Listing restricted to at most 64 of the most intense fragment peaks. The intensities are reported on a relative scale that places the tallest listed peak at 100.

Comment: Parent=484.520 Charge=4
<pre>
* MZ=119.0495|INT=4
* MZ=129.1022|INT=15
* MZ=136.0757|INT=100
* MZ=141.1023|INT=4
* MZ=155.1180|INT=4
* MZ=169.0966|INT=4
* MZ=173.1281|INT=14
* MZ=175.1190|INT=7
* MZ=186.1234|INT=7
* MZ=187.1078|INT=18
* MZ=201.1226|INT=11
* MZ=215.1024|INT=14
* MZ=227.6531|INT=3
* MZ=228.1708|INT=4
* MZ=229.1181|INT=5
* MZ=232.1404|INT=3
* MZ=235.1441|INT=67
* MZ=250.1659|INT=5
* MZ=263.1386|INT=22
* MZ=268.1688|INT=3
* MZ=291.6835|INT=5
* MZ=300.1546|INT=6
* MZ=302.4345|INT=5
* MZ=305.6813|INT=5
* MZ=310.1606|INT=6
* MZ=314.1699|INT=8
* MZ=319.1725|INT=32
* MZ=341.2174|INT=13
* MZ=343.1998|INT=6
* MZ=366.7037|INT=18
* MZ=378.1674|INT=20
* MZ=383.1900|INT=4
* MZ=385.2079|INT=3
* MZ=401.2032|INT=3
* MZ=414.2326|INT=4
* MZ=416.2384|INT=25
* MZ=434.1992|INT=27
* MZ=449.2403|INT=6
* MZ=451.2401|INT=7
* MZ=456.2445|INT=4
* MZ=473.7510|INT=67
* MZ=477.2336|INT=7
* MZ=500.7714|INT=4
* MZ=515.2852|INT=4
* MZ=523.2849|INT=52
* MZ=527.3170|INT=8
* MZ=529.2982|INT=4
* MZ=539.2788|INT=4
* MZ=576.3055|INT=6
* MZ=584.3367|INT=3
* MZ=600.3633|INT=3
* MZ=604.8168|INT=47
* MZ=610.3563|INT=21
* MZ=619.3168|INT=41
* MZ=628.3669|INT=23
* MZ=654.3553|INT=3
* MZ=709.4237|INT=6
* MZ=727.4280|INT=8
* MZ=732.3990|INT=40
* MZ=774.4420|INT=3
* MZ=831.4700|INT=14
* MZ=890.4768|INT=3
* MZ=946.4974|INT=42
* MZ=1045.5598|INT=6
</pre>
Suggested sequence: VKDLATVYVDVLK[Carbamidomethyl]DSGR [90%]
Modified residues: carbamidomethylation on K13; Bond coverage: 14 of 16; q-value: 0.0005; Protein match: Apolipoprotein A-I (APOA1, P02647); Taxon: Homo sapiens; Observed mass: 1934.051 Da; Residues the ladder does not order: V1-K2, L4-A5
Ions assigned:
136.0757: immonium Y
473.7510: y8(2+)
235.1441: VY-CO internal
523.2849: y9(2+)
604.8168: y10(2+)
946.4974: y8
619.3168: y5
732.3990: y6
319.1725: y3
434.1992: y4
416.2384: y7(2+)
628.3669: b6
263.1386: VY internal
610.3563: b6-H2O
378.1674: YVD internal
366.7037: y6(2+)
187.1078: VD-CO internal
215.1024: VD internal
173.1281: TV-CO internal
831.4700: y7
201.1226: TV internal
727.4280: b7
314.1699: VDV internal
527.3170: b5
175.1190: y1
477.2336: VYVD internal
310.1606: y5(2+)
1045.5598: y9
709.4237: b7-H2O
300.1546: DLA internal
343.1998: b3
229.1181: DL internal
305.6813: b6-H2O(2+)
414.2326: LK[Carbamidomethyl]D internal
228.1708: b2
401.2032: DLAT internal
654.3553: y11(2+)
232.1404: y2

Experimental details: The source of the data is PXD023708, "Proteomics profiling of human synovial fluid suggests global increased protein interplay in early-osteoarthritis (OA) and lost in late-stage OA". Sample origin: Homo sapiens. The peptides result from digestion with trypsin. Precursors were fragmented using HCD; instrument: Q Exactive HF-X.